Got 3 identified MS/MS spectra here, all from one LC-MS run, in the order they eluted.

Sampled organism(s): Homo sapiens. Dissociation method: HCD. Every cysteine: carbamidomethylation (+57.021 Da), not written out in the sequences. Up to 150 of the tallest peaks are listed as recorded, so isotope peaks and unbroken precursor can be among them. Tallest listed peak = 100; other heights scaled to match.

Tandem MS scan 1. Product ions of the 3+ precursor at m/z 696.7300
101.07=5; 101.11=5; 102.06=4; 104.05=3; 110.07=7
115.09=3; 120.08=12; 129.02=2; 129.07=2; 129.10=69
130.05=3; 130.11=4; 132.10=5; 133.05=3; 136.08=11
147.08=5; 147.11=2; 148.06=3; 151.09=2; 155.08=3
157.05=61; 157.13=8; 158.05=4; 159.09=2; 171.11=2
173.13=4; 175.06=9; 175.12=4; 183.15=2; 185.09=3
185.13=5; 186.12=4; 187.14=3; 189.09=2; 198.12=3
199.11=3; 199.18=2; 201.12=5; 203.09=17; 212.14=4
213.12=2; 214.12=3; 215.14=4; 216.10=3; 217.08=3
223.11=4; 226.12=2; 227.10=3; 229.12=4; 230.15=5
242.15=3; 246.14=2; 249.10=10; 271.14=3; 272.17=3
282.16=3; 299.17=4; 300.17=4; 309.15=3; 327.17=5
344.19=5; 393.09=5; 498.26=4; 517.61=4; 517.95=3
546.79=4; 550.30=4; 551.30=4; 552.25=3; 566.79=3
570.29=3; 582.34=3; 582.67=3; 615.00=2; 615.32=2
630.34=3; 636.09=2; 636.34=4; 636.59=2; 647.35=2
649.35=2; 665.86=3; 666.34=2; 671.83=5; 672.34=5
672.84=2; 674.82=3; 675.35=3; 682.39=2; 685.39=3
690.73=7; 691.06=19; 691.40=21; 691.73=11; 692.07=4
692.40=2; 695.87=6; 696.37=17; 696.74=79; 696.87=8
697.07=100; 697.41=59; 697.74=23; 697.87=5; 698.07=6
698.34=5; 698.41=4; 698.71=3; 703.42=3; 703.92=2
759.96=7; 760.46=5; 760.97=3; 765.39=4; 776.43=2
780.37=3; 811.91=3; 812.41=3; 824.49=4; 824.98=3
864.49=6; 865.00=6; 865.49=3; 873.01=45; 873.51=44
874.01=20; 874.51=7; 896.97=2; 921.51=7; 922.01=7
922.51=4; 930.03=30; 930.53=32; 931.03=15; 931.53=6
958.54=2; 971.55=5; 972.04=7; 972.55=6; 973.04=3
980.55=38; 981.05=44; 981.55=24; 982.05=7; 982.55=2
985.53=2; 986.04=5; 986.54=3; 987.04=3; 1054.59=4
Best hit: KTNPEIQSTLRKRLYLQ
Match probability: 90%
PTMs: none | Error: -8.1 ppm | Intensity explained: 61% | From protein: Caspase-14 (CASP14, P31944)
Assigned peaks: y1 147.08; y11(2+) 703.42; y12(2+) 759.96; y13(2+) 824.49; y14(2+) 873.01; y14(3+) 582.34; y15(2+) 930.03; y16(2+) 980.55; b2 230.15; b3 344.19; b5 570.29; y1-18 129.07; y1-17 130.05; y2-18 242.15; y14-17(2+) 864.49; y15-17(2+) 921.51; y16-18(2+) 971.55; y16-17(2+) 972.04; b2-18 212.14; b2-17 213.12; b3-17 327.17; b6-17 666.34; a1 101.11; prec-18(3+) 690.73; prec-17(3+) 691.06; prec(3+) 696.74; Imm-Q 101.07; Imm-E 102.06; Imm-Y 136.08; y14(3+) 13C 582.67; prec-17(3+) 13C 691.40; prec-17(3+) 13C2 691.73; prec(3+) 13C 697.07; prec(3+) 13C2 697.41; prec(3+) 13C3 697.74; y11(2+) 13C 703.92; y12(2+) 13C 760.46; y12(2+) 13C2 760.97; y13(2+) 13C 824.98; y14-17(2+) 13C 865.00; y14-17(2+) 13C2 865.49; y14(2+) 13C 873.51; y14(2+) 13C2 874.01; y14(2+) 13C3 874.51; y15-17(2+) 13C 922.01; y15-17(2+) 13C2 922.51; y15(2+) 13C 930.53; y15(2+) 13C2 931.03; y15(2+) 13C3 931.53; y16-17(2+) 13C 972.55; y16-17(2+) 13C2 973.04; y16(2+) 13C 981.05; y16(2+) 13C2 981.55; y16(2+) 13C3 982.05

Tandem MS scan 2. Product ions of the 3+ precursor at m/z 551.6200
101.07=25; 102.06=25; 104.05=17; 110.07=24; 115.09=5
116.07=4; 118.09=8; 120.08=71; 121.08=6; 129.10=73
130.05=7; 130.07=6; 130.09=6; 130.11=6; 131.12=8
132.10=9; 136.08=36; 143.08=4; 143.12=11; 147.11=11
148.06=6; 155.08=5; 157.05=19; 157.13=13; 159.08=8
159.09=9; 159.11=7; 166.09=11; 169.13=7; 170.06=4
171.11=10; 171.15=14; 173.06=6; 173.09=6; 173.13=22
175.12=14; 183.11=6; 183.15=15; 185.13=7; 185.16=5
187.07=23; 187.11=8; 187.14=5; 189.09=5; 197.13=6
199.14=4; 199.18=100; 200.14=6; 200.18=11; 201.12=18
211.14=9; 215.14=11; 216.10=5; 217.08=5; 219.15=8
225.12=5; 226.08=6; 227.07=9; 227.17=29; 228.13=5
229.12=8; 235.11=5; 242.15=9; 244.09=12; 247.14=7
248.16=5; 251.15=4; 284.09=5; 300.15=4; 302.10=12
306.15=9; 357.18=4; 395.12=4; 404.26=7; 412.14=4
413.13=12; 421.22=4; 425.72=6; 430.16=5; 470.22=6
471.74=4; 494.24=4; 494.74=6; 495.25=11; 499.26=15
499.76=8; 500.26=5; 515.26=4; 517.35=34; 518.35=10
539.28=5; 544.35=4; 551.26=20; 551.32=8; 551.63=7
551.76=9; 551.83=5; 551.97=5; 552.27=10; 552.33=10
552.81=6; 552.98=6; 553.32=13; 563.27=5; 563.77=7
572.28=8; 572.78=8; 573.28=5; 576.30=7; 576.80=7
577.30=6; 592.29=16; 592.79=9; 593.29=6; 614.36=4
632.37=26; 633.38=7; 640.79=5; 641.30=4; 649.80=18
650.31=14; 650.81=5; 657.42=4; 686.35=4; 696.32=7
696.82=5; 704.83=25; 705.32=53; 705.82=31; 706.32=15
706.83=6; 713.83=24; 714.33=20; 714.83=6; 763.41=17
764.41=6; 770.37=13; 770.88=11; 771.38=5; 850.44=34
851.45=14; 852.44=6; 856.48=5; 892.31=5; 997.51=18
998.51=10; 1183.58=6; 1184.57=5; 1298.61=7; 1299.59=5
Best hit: LLQDGEFSMDLRTK
Match probability: 90%
PTMs: none | Error: +8.6 ppm | Intensity explained: 58% | From protein: Profilin-1 (PFN1, P07737)
Assigned peaks: y1 147.11; y2 248.16; y3 404.26; y4 517.35; y5 632.37; y6 763.41; y7 850.44; y7(2+) 425.72; y8 997.51; y8(2+) 499.26; y9(2+) 563.77; y10 1183.58; y10(2+) 592.29; y11 1298.61; y11(2+) 649.80; y12(2+) 713.83; y13(2+) 770.37; b2 227.17; y1-18 129.10; y1-17 130.09; y2-17(2+) 116.07; y5-18 614.36; y11-18(2+) 640.79; y12-18(2+) 704.83; y12-17(2+) 705.32; a2 199.18; internal GE-28 159.08; internal DG 173.06; internal GE 187.07; internal DL-28 201.12; internal QD-28 216.10; internal DL 229.12; internal FS 235.11; internal LQ 242.15; internal QD 244.09; internal DGE-18 284.09; internal DGE 302.10; internal LQD 357.18; internal QDGE 430.16; Imm-Q 101.07; Imm-E 102.06; Imm-M 104.05; Imm-F 120.08; Imm-F 13C 121.08; a2 13C 200.18; y8(2+) 13C 499.76; y8(2+) 13C2 500.26; y4 13C 518.35; y10(2+) 13C 592.79; y10(2+) 13C2 593.29; y5 13C 633.38; y11-18(2+) 13C 641.30; y11(2+) 13C 650.31; y11(2+) 13C2 650.81; y12-17(2+) 13C 705.82; y12(2+) 13C 714.33; y12(2+) 13C2 714.83; y6 13C 764.41; y7 13C 851.45; y8 13C 998.51

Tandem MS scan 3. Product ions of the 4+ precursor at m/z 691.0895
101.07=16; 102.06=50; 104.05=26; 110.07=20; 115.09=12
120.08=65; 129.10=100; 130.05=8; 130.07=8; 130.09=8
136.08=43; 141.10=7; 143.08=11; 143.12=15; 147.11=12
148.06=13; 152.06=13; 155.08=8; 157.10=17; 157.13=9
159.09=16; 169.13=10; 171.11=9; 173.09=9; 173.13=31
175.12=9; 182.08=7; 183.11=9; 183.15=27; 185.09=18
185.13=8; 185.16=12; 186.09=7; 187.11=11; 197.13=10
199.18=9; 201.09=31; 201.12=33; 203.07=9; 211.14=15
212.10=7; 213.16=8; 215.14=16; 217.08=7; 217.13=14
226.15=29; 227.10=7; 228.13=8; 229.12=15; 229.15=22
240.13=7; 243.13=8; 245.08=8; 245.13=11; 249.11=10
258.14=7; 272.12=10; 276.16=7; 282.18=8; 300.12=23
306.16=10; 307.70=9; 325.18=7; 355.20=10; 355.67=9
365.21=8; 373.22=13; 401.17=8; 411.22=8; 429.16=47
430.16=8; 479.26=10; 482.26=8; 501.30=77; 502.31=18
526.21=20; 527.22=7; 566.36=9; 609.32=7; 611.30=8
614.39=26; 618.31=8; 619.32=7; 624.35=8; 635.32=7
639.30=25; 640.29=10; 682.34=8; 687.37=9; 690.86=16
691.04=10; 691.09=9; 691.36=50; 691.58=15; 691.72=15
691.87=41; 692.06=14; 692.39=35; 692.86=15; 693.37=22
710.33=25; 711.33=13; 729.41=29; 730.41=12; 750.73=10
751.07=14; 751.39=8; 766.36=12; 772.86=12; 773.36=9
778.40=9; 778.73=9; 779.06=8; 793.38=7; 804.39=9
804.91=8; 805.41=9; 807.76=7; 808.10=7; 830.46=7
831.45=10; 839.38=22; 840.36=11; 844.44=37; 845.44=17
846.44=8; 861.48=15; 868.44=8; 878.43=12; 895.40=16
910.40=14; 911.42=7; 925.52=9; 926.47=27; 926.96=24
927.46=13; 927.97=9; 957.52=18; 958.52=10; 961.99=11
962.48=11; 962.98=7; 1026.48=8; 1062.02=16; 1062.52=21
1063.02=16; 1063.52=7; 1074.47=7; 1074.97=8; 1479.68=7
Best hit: PSDEPIAEAPFKFDMELDDLPKEK
Match probability: 99%
PTMs: none | Error: +3.1 ppm | Intensity explained: 50% | From protein: Mitogen-activated protein kinase 1 (MAPK1, P28482)
Assigned peaks: y1 147.11; y2 276.16; y4 501.30; y5 614.39; y5(2+) 307.70; y6 729.41; y6(2+) 365.21; y7 844.44; y8 957.52; y8(2+) 479.26; y10(2+) 609.32; y12 1479.68; y13(2+) 804.39; y15(2+) 926.47; y16(2+) 961.99; y17(2+) 1026.48; y18(2+) 1062.02; y20(3+) 778.40; b2 185.09; b3 300.12; b4 429.16; b5 526.21; b6 639.30; b7 710.33; b8 839.38; b9 910.40; b14(2+) 772.86; b19(2+) 1074.47; y1-18 129.10; y1-17 130.09; y2-18 258.14; a2 157.10; a3 272.12; a4 401.17; a6 611.30; a7 682.34; prec(4+) 691.09; internal PIA 282.18; internal PKE 355.20; internal PFK 373.22; internal EPIA 411.22; internal PIAEA 482.26; internal PFKFD 635.32; internal PFKFDM 766.36; Imm-E 102.06; Imm-M 104.05; Imm-F 120.08; b4 13C 430.16; y4 13C 502.31; b5 13C 527.22; b6 13C 640.29; b7 13C 711.33; b14(2+) 13C 773.36; y7 13C 845.44; y7 13C2 846.44; y15(2+) 13C 926.96; y15(2+) 13C2 927.46; y15(2+) 13C3 927.97; y8 13C 958.52; y16(2+) 13C 962.48; y18(2+) 13C 1062.52; y18(2+) 13C2 1063.02; b19(2+) 13C 1074.97